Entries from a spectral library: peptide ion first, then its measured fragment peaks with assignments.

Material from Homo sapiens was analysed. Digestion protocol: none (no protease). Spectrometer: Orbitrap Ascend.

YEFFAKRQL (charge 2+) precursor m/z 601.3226
111.044 / 27; 113.060 / 34; 120.081 / 90 = Imm-F; 129.103 / 66; 131.070 / 33; 133.086 / 212;
136.062 / 54; 136.076 / 133 = Imm-Y; 141.055 / 29; 155.071 / 28; 173.092 / 47; 173.129 / 33;
177.112 / 64; 183.113 / 23; 187.108 / 27; 189.088 / 47; 195.124 / 24; 199.097 / 33;
201.124 / 89; 215.139 / 25; 217.082 / 33; 229.119 / 26; 242.150 / 35 = y2-H2O; 243.135 / 67 = y2-NH3;
251.102 / 28; 265.120 / 53 = a2; 283.176 / 26; 287.150 / 26; 293.114 / 66 = b2; 305.160 / 24;
335.171 / 25; 349.185 / 30; 416.260 / 32 = y3; 455.270 / 68 = y7 2+; 501.266 / 29; 503.309 / 43;
504.310 / 612; 506.131 / 26; 510.782 / 30 = y8-H2O 2+; 521.256 / 55; 521.336 / 271; 541.227 / 33;
556.762 / 56; 565.342 / 33; 615.395 / 49 = y5; 643.842 / 41; 696.402 / 39; 762.464 / 67 = y6;
770.475 / 46; 815.421 / 41; 859.468 / 59; 909.530 / 89 = y7; 933.436 / 45; 1038.577 / 42 = y8;
1201.635 / 999 = precursor
ID confidence: firm, 99%

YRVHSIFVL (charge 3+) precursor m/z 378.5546
110.071 / 21 = Imm-H; 120.081 / 319 = Imm-F; 123.081 / 13; 129.102 / 24; 132.102 / 226 = y1; 136.076 / 29 = Imm-Y;
173.129 / 29; 184.133 / 246; 197.129 / 11; 219.150 / 38; 231.171 / 11 = y2; 233.165 / 15;
235.108 / 57; 237.106 / 12; 265.164 / 13; 299.167 / 33; 303.145 / 28 = b2-NH3; 311.146 / 14;
320.172 / 18 = b2; 343.119 / 18; 343.154 / 22; 360.154 / 13; 366.250 / 19; 419.241 / 16 = b3;
423.765 / 31; 429.244 / 12; 444.768 / 13; 446.763 / 12; 502.283 / 13; 528.304 / 128 = a4;
556.299 / 280 = b4; 598.308 / 43; 608.295 / 12; 612.422 / 12; 613.316 / 46; 613.369 / 23;
615.335 / 144 = a5; 625.321 / 549 = b5-H2O; 625.383 / 14; 643.332 / 999 = b5; 710.414 / 296; 711.398 / 10;
713.465 / 11; 721.319 / 31; 726.406 / 43; 728.420 / 856 = a6; 738.403 / 286 = b6-H2O; 741.463 / 33;
755.431 / 13; 756.416 / 742 = b6; 875.489 / 393 = a7; 885.474 / 41 = b7-H2O; 903.485 / 466 = b7; 1081.302 / 12
ID confidence: firm, 99%

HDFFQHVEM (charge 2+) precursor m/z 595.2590
110.071 / 334 = Imm-H; 120.081 / 62 = Imm-F; 129.102 / 31; 132.102 / 32; 136.076 / 74; 159.092 / 66;
181.109 / 30; 187.145 / 32; 188.071 / 350; 189.087 / 41; 201.124 / 274; 205.097 / 117;
217.137 / 59; 221.085 / 93; 229.118 / 105; 237.134 / 42; 253.093 / 191 = b2; 261.091 / 106 = y2-H2O;
270.124 / 31; 281.052 / 167; 285.010 / 79; 286.010 / 33; 287.056 / 41; 299.061 / 37;
315.145 / 117; 316.130 / 103; 333.157 / 33; 355.070 / 348; 382.151 / 43 = b3-H2O; 392.681 / 69;
413.196 / 32 = FQH internal; 442.215 / 68; 459.214 / 32; 470.848 / 30; 481.261 / 96; 500.247 / 61;
515.229 / 43 = y4; 529.740 / 38; 545.270 / 34; 547.230 / 38 = b4; 550.268 / 46; 565.088 / 44;
573.008 / 92; 615.274 / 338; 623.877 / 30; 647.295 / 57 = a5; 675.290 / 413 = b5; 678.326 / 60;
713.128 / 715; 728.357 / 345; 809.455 / 35; 812.346 / 999 = b6; 829.409 / 101; 831.426 / 50;
848.430 / 446; 857.401 / 639; 911.423 / 350 = b7; 944.509 / 65; 957.465 / 95; 961.513 / 166;
985.459 / 605; 1040.460 / 409 = b8; 1052.451 / 75 = y8; 1189.497 / 557
ID confidence: firm, 99%

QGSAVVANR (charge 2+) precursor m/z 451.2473
112.051 / 34; 121.941 / 19; 136.062 / 42; 149.022 / 20; 158.093 / 24 = a2; 159.113 / 37;
168.077 / 55 = b2-H2O; 169.061 / 47 = b2-NH3; 173.803 / 20; 175.119 / 72 = y1; 180.545 / 24; 190.685 / 22;
227.014 / 26; 255.110 / 25 = b3-H2O; 256.093 / 46 = b3-NH3; 281.125 / 61; 299.136 / 115; 309.119 / 27;
326.146 / 38 = b4-H2O; 327.130 / 82 = b4-NH3; 360.198 / 207 = y3; 398.202 / 58; 426.197 / 32 = b5-NH3; 433.734 / 12;
433.829 / 28; 441.750 / 25; 459.268 / 723 = y4; 558.337 / 251 = y5; 629.374 / 86 = y6; 645.332 / 34;
716.409 / 280 = y7; 773.428 / 134 = y8; 865.467 / 86; 883.474 / 999; 900.496 / 154
ID confidence: firm, 99%

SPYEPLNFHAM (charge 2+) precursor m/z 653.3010
110.071 / 108 = Imm-H; 120.081 / 180 = Imm-F; 136.076 / 479 = Imm-Y; 149.045 / 84; 157.097 / 236 = a2; 165.055 / 65;
182.081 / 107; 185.092 / 119 = b2; 213.087 / 159; 221.084 / 93; 225.043 / 70; 233.129 / 107;
249.160 / 82; 261.124 / 87; 265.119 / 114; 281.052 / 52; 293.114 / 70; 302.135 / 486;
330.146 / 101 = b3-H2O; 341.019 / 210; 348.155 / 176 = b3; 356.072 / 115; 358.154 / 171 = y3; 359.029 / 124;
369.724 / 84; 390.166 / 71 = PYE internal; 415.037 / 51; 415.206 / 79 = y7 2+; 429.088 / 204; 431.086 / 262;
449.204 / 70 = a4; 477.200 / 202 = b4; 517.312 / 52; 543.260 / 52 = b9 2+; 568.366 / 101; 581.320 / 104;
587.775 / 107; 609.315 / 244 = PLNFH internal; 614.328 / 52; 619.266 / 66 = y5; 631.353 / 67; 639.374 / 274;
667.371 / 361; 680.356 / 129 = PLNFHA internal; 685.026 / 268; 709.134 / 237; 713.131 / 149; 714.290 / 83;
721.043 / 122; 738.442 / 85; 766.435 / 323; 767.448 / 61; 829.402 / 999 = y7; 940.436 / 104 = y8-H2O;
958.444 / 190 = y8; 971.981 / 53; 1029.435 / 75; 1038.677 / 582; 1043.431 / 129; 1061.456 / 598;
1121.509 / 326 = y9; 1174.526 / 345; 1197.661 / 307; 1303.710 / 108
ID confidence: firm, 99%